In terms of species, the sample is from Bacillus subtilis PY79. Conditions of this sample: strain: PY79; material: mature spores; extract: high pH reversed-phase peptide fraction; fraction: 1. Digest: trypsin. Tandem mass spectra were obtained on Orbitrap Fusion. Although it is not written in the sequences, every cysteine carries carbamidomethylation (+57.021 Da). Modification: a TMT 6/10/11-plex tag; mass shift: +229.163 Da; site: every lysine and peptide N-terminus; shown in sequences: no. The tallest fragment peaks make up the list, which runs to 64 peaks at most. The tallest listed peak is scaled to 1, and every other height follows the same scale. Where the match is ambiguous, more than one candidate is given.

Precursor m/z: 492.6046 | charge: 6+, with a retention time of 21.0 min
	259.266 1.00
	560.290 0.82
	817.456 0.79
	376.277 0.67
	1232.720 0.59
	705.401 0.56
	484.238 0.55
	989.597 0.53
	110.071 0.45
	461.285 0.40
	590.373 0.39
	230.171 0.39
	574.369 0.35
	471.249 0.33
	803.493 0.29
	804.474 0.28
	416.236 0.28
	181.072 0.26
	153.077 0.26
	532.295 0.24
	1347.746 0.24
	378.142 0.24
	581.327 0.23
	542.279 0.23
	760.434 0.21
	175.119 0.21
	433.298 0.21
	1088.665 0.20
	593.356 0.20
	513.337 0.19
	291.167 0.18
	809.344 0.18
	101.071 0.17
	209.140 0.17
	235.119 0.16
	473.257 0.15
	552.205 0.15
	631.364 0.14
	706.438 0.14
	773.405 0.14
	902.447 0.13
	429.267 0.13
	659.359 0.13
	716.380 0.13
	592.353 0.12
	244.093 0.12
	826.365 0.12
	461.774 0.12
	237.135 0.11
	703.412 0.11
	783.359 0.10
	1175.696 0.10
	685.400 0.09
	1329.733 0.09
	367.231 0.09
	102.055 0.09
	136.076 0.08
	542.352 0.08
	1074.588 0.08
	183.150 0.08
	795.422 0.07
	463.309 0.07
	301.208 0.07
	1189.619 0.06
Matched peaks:
- 175.119: y1 +R
- 301.208: b1 +A
- 416.236: b2 +N(+0.98)
- 473.257: b3 +G
- 560.290: b4 +S
- 659.359: b5 +V
- 716.380: b6 +G
- 773.405: b7 +G
- 902.447: b8 +E
- 542.279: b4-H2O
- 532.295: a4
- 631.364: a5
- 101.071: imm Q
- 102.055: imm E
- 230.171: tag ion
Rank 1: AN(+0.98)GSVGGEITKRLVSFAQQQMGGR
Certainty: highly likely
Competing matches: none in contention
Molecular formula: C120[13C]8H214N36[15N]2O39S
Calculated mass: 2949.5860 Da
Precursor error: -0.7 ppm
Matched intensity: 21%
Cleavages seen: 9 of 23
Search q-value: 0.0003
Protein match: Small, acid-soluble spore protein B (sspB, P04832)
Position in protein: 42-65
Taxon: Bacillus subtilis